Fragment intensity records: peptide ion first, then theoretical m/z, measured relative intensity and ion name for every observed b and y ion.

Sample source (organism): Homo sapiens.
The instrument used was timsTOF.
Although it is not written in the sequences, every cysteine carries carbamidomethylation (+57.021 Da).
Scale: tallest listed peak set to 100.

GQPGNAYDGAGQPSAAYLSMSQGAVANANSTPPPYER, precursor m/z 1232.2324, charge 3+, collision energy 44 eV
525.242 : 56 [b6+]
564.278 : 50 [y4+]
661.330 : 51 [y5+]
688.305 : 25 [b7+]
758.383 : 100 [y6+]
772.379 : 57 [y15++]
803.332 : 23 [b8+]
836.408 : 41 [y16++]
859.431 : 46 [y7+]
860.353 : 32 [b9+]
931.390 : 48 [b10+]
945.444 : 17 [y18++]
946.463 : 22 [y8+]
988.412 : 18 [b11+]
988.960 : 64 [y19++]
1060.506 : 14 [y9+]
1116.470 : 46 [b12+]
1131.543 : 7 [y10+]
1245.586 : 8 [y11+]
1382.653 : 84 [y27++]
1415.691 : 52 [y13+]
1446.683 : 36 [y29++]
1605.693 : 49 [b17+]

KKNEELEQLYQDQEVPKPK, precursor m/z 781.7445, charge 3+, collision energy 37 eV
244.166 : 67 [y2+]
372.261 : 35 [y3+]
413.245 : 59 [y7++]
436.230 : 62 [b7++]
469.313 : 41 [y4+]
500.259 : 100 [b8++]
500.283 : 60 [b4+]
534.788 : 65 [y9++]
556.801 : 48 [b9++]
568.382 : 30 [y5+]
616.320 : 33 [y10++]
629.325 : 47 [b5+]
638.333 : 42 [b10++]
672.862 : 86 [y11++]
697.424 : 26 [y6+]
702.362 : 40 [b11++]
742.409 : 40 [b6+]
759.875 : 67 [b12++]
823.905 : 25 [b13++]
825.483 : 49 [y7+]
871.452 : 28 [b7+]
888.426 : 44 [b14++]
937.960 : 55 [b15++]
940.510 : 51 [y8+]
986.997 : 42 [y16++]
999.511 : 31 [b8+]
1044.018 : 52 [y17++]
1050.534 : 54 [b17++]
1068.568 : 37 [y9+]
1108.066 : 49 [y18++]
1112.595 : 38 [b9+]
1231.632 : 46 [y10+]

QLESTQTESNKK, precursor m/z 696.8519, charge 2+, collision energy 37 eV
371.193 : 55 [b3+]
458.225 : 96 [b4+]
476.283 : 24 [y4+]
559.272 : 51 [b5+]
605.325 : 79 [y5+]
706.373 : 100 [y6+]
935.479 : 53 [y8+]
1022.511 : 85 [y9+]
1151.554 : 12 [y10+]

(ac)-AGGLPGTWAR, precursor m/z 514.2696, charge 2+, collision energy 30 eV
495.256 : 100 [b6+]
590.305 : 91 [y5+]
596.304 : 79 [b7+]
687.357 : 76 [y6+]
800.441 : 62 [y7+]
914.484 : 56 [y9+]

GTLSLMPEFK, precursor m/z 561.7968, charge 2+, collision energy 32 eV
294.181 : 56 [y2+]
423.224 : 82 [y3+]
520.277 : 100 [y4+]
651.317 : 93 [y5+]
764.401 : 71 [y6+]
829.412 : 22 [b8+]
851.433 : 92 [y7+]